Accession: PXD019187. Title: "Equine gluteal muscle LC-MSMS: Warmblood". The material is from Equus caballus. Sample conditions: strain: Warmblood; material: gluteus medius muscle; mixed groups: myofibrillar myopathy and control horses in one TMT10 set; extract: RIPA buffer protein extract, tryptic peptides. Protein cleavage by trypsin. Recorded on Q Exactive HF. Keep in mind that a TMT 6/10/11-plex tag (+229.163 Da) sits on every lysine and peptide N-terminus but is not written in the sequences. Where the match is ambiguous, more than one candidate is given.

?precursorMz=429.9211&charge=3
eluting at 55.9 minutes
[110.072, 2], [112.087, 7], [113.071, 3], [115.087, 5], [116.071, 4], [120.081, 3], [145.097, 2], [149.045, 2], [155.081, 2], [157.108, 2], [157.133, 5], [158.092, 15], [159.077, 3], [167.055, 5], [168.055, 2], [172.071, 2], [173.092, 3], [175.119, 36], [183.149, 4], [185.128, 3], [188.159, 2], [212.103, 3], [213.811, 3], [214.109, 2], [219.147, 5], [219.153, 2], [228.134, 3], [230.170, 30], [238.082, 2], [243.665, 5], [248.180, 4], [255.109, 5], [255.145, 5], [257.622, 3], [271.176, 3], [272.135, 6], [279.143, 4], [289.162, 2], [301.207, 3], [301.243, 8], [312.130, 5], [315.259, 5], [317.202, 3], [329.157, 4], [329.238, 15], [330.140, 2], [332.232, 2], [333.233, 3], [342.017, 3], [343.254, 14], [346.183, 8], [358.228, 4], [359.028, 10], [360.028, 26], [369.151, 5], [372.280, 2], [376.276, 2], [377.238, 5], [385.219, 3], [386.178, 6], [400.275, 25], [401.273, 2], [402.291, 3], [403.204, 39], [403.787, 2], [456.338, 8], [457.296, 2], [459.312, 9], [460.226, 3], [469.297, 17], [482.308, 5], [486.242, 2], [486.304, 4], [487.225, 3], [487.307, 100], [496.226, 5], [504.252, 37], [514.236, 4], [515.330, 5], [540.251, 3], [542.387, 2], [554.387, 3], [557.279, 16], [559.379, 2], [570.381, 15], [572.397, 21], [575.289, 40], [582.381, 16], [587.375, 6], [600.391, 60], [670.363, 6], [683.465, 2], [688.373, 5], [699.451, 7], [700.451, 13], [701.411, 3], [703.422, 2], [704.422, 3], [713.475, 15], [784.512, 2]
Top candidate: VASILATGGNR - 0.99
Modifications: only the fixed ones | Theoretical neutral mass: 1286.7509 Da | Mass error: -7.3 ppm | Intensity explained: 68% | Bond coverage: 10 of 10 | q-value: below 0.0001 | Order taken from the database: none
Assigned peaks: 112.087 is imm(R-NH3); 145.097 is internal AT-CO; 155.081 is internal AT-H2O; 157.108 is y1-H2O; 157.133 is internal LA-CO; 158.092 is y1-NH3; 159.077 is internal AS; 172.071 is internal GN; 173.092 is internal AT; 175.119 is y1; 185.128 is internal LA; 230.170 is whole tag; 272.135 is y2-NH3; 279.143 is y6-H2O(2+); 289.162 is y2; 301.243 is a1; 329.157 is y3-NH3; 329.238 is b1; 330.140 is internal TGGN; 346.183 is y3; 372.280 is a2; 386.178 is y4-NH3; 400.275 is b2; 403.204 is y4; 459.312 is a3; 469.297 is b3-H2O; 486.242 is y5-H2O; 487.225 is y5-NH3; 487.307 is b3; 504.252 is y5; 557.279 is y6-H2O; 572.397 is a4; 575.289 is y6; 582.381 is b4-H2O; 600.391 is b4; 670.363 is y7-H2O; 688.373 is y7; 713.475 is b5; 784.512 is b6